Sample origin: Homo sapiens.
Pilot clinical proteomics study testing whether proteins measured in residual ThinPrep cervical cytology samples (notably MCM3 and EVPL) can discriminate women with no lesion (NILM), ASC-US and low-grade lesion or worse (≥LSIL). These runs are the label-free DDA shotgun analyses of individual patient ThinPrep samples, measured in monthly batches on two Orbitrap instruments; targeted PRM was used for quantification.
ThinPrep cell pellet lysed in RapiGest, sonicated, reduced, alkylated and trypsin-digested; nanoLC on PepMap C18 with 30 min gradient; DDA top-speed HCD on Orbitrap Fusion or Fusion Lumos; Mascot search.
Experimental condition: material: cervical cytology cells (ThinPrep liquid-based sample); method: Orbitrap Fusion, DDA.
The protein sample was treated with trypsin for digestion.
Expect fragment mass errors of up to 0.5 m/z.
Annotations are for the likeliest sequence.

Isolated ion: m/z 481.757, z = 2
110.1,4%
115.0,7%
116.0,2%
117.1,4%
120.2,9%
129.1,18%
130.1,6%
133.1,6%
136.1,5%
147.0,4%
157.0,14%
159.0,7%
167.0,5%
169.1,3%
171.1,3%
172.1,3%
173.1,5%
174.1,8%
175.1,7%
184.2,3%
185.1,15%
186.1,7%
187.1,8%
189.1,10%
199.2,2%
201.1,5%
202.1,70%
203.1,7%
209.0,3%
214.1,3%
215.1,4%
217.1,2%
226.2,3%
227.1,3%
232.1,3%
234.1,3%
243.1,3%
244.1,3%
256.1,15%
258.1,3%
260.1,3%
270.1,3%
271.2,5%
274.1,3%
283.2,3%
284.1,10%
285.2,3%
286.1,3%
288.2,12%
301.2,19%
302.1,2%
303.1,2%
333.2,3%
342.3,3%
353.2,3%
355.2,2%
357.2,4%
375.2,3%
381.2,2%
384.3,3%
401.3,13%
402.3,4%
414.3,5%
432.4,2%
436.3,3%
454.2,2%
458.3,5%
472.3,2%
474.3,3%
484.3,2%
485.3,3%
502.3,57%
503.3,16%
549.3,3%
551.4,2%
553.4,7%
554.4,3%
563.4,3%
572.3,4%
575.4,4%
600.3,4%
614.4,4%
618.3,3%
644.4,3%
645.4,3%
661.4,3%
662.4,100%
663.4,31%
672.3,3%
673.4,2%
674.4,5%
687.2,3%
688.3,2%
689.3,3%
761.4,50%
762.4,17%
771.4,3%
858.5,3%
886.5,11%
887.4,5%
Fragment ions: 171.1 -> y1-18 | 172.1 -> y1-17 | 174.1 -> a2 | 184.2 -> b2-18 | 185.1 -> b2-17 | 189.1 -> y1 | 202.1 -> b2 | 271.2 -> y2-17 | 283.2 -> b3-18 | 284.1 -> b3-17 | 288.2 -> y2 | 301.2 -> b3 | 384.3 -> y3-17 | 401.3 -> y3 | 402.3 -> y3 iso1 | 484.3 -> y4-18 | 485.3 -> y4-17 | 502.3 -> y4 | 503.3 -> y4 iso1 | 644.4 -> y5-18 | 645.4 -> y5-17 | 662.4 -> y5 | 663.4 -> y5 iso1 | 761.4 -> y6 | 762.4 -> y6 iso1 | 858.5 -> y7-17
Leading candidate: SNVC(cam)TLVR(me) (confidence 90%)
Theoretical neutral mass: 961.5015 Da
Bonds covered: 6 of 7
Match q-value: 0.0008
Organism: Homo sapiens
Order not fixed by the main ion series: S1-N2